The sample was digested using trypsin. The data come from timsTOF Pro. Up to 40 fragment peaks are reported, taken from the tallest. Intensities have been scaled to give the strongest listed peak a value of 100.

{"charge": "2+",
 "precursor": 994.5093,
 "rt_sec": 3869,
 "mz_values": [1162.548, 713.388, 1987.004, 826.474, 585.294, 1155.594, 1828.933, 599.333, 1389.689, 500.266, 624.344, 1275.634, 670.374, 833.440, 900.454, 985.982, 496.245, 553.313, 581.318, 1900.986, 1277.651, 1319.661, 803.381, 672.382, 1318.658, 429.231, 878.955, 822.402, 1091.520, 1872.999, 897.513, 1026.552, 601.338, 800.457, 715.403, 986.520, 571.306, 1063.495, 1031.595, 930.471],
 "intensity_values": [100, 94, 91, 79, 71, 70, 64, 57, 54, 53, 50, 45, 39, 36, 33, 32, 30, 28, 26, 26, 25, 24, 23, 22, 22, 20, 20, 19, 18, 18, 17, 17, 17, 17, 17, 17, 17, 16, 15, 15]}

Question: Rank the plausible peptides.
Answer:
- VTEVAVAYEEAIKPAANAAA	near certain, 99%

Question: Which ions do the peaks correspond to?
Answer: 585.294: y7 | 713.388: y8 | 826.474: y9 | 897.513: y10 | 1026.552: y11 | 1155.594: y12 | 1318.658: y13 | 1389.689: y14 | 429.231: b4 | 500.266: b5 | 599.333: b6 | 670.374: b7 | 833.440: b8 | 1091.520: b10 | 1162.548: b11 | 1275.634: b12 | 878.955: b17 2+ | 581.318: b6-H2O | 496.245: internal PAANAA | 1319.661: y13 isotope

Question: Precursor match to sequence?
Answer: The m/z calculates to 994.5204, so the error is -11.1 ppm.

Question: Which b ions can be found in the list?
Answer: b4, b5, b6, b7, b8, b10, b11, b12 and b17.